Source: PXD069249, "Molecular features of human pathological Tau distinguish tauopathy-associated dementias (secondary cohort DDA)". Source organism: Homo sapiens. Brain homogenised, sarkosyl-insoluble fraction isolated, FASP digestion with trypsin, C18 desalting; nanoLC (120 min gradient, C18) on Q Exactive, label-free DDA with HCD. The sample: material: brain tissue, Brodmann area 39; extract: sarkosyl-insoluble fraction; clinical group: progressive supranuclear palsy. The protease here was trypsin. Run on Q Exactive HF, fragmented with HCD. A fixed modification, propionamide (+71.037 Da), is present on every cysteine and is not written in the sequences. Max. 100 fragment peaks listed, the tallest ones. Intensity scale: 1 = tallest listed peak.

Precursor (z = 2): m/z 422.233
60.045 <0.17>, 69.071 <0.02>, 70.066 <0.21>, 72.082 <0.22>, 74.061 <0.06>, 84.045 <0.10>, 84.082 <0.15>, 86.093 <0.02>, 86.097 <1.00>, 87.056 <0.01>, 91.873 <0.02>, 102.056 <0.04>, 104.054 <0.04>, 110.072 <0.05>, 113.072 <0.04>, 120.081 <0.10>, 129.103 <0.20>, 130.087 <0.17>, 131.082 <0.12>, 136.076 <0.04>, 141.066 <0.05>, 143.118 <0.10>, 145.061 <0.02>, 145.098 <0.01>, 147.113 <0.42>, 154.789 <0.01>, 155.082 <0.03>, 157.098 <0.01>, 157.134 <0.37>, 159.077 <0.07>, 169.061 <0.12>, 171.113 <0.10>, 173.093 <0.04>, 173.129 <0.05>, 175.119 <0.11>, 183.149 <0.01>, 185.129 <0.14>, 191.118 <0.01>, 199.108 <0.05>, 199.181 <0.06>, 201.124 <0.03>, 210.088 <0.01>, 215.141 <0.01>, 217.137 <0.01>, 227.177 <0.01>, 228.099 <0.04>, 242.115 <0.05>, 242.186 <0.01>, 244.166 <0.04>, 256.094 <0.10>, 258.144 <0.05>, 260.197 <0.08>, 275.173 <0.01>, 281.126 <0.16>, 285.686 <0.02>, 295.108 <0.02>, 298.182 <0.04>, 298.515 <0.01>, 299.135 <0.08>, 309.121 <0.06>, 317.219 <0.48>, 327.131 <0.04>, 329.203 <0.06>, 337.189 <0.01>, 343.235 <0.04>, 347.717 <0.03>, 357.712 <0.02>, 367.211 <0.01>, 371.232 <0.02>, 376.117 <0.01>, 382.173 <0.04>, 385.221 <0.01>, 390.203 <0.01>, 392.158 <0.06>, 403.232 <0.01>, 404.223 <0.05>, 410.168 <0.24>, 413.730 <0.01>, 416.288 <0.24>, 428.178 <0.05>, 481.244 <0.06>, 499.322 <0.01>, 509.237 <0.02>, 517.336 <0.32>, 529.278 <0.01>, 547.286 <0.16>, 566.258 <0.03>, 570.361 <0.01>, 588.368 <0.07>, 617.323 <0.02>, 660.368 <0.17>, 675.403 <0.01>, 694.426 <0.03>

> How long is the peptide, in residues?
Peptide length = 9 residues.

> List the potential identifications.
(pyro)-QGSATVGLK 99%

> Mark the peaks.
y1+ at 147.113 | y2+ at 260.197 | y3+ at 317.219 | y4+ at 416.288 | y5+ at 517.336 | y6+ at 588.368 | y7+ at 675.403 | b2+ at 169.061 | b3+ at 256.094 | b4+ at 327.131 | b5+ at 428.178 | y1-H2O+ at 129.103 | y1-NH3+ at 130.087 | y2-H2O+ at 242.186 | y5-H2O+ at 499.322 | y6-H2O+ at 570.361 | y6-H2O++ at 285.686 | y7-H2O++ at 329.203 | y8-H2O++ at 357.712 | b4-H2O+ at 309.121 | b5-H2O+ at 410.168 | b6-H2O+ at 509.237 | b7-H2O+ at 566.258 | a1+ at 84.045 | a2+ at 141.066 | a3+ at 228.099 | a4+ at 299.135 | SA-CO internal at 131.082 | GL-CO internal at 143.118 | GS internal at 145.061 | AT-CO internal at 145.098 | AT-H2O internal at 155.082 | VG internal at 157.098 | SA internal at 159.077 | GL internal at 171.113 | AT internal at 173.093 | TV-CO internal at 173.129 | TV internal at 201.124 | TVG internal at 258.144 | TVGL internal at 371.232 | Imm-S at 60.045 | Imm-V at 72.082 | Imm-T at 74.061 | Imm-K-NH3 at 84.082 | Imm-L/I at 86.097

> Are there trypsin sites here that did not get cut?
Zero missed sites.

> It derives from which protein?
Proteasome subunit alpha type-1 (PSMA1, P25786), residues 31 to 39.